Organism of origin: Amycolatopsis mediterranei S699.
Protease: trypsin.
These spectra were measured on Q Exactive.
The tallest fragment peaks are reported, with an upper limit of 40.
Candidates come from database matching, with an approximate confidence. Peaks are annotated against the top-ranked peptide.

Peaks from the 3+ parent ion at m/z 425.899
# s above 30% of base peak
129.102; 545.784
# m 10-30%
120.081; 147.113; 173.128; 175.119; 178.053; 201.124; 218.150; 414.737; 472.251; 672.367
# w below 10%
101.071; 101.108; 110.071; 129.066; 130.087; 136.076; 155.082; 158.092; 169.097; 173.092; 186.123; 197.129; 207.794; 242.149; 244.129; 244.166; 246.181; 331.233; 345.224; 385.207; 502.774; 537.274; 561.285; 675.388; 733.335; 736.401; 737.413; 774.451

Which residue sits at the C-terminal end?
R, arginine.

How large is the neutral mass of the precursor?
1274.675 Da [(m/z − 1.00728) × 3].

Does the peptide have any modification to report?
No, none to report.

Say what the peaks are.
immonium K = 101.108 | immonium F = 120.081 | y1-NH3 = 158.092 | b2-NH3 = 169.097 | y1 = 175.119 | b2 = 186.123 | y3 = 345.224 | y7^2 = 414.737 | y8^2 = 472.251 | y9-NH3^2 = 537.274 | y9^2 = 545.784 | y6 = 672.367

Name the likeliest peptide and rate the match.
GKFDRPTEAVR (secure)

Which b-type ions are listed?
b2.